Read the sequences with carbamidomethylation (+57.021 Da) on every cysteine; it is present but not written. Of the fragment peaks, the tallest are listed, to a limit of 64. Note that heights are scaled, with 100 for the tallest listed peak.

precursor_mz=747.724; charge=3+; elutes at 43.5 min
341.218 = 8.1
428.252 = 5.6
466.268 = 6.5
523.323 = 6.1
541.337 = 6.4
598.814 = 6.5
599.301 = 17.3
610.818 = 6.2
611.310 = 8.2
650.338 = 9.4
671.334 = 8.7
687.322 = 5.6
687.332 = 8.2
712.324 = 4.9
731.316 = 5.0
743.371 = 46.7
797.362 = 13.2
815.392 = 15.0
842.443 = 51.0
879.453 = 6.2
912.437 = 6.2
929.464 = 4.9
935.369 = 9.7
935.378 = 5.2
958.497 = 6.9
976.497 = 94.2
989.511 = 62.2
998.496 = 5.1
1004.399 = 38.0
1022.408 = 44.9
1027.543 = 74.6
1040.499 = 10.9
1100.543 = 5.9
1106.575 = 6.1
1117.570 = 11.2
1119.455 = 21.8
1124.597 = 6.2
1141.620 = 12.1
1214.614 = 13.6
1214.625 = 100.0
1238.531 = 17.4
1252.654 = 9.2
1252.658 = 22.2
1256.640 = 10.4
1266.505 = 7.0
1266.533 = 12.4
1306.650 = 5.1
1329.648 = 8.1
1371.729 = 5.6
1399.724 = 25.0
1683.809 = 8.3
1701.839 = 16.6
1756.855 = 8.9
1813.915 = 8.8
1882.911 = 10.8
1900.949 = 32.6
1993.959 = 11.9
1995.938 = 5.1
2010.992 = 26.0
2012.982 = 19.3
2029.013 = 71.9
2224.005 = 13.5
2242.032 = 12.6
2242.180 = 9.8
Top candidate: VIQSIKNEDPQFVNYFTAK
Estimated confidence: 0.99
Mods: none
Monoisotopic mass: 2240.1477 Da
Matched intensity: 53%
Cleavages seen: 11 of 18
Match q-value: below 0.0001
Protein match: Right-handed parallel beta-helix repeat-containing protein (D1632_18045, A0A3M7L648)
Protein positions: 409-427
Observed mass: 2240.150 Da
Peaks accounted for:
341.218 = 8.1 = b3
428.252 = 5.6 = b4
466.268 = 6.5 = y4
523.323 = 6.1 = b5-H2O
541.337 = 6.4 = b5
598.814 = 6.5 = y10-H2O++
599.301 = 17.3 = y10-NH3++
610.818 = 6.2 = ?
611.310 = 8.2 = ?
650.338 = 9.4 = ?
671.334 = 8.7 = ?
687.322 = 5.6 = ?
687.332 = 8.2 = ?
712.324 = 4.9 = ?
731.316 = 5.0 = ?
743.371 = 46.7 = y6
797.362 = 13.2 = ?
815.392 = 15.0 = ?
842.443 = 51.0 = y7
879.453 = 6.2 = b15-H2O++
912.437 = 6.2 = ?
929.464 = 4.9 = ?
935.369 = 9.7 = ?
935.378 = 5.2 = ?
958.497 = 6.9 = ?
976.497 = 94.2 = ?
989.511 = 62.2 = y8
998.496 = 5.1 = ?
1004.399 = 38.0 = ?
1022.408 = 44.9 = ?
1027.543 = 74.6 = b9
1040.499 = 10.9 = ?
1100.543 = 5.9 = y9-NH3
1106.575 = 6.1 = ?
1117.570 = 11.2 = y9
1119.455 = 21.8 = ?
1124.597 = 6.2 = b10
1141.620 = 12.1 = ?
1214.614 = 13.6 = ?
1214.625 = 100.0 = y10
1238.531 = 17.4 = ?
1252.654 = 9.2 = b11
1252.658 = 22.2 = ?
1256.640 = 10.4 = ?
1266.505 = 7.0 = ?
1266.533 = 12.4 = ?
1306.650 = 5.1 = ?
1329.648 = 8.1 = y11
1371.729 = 5.6 = a12
1399.724 = 25.0 = b12
1683.809 = 8.3 = y14-NH3
1701.839 = 16.6 = ?
1756.855 = 8.9 = ?
1813.915 = 8.8 = y15
1882.911 = 10.8 = ?
1900.949 = 32.6 = y16
1993.959 = 11.9 = ?
1995.938 = 5.1 = ?
2010.992 = 26.0 = y17-H2O
2012.982 = 19.3 = ?
2029.013 = 71.9 = y17
2224.005 = 13.5 = ?
2242.032 = 12.6 = ?
2242.180 = 9.8 = ?

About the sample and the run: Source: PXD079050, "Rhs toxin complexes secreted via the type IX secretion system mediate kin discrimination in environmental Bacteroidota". Sample organism: Chryseobacterium nematophagum. The sample: material: culture supernatant (secreted proteins); genotype: wild type; time: overnight culture; extract: TCA precipitation. Digest: trypsin. Acquired on timsTOF HT.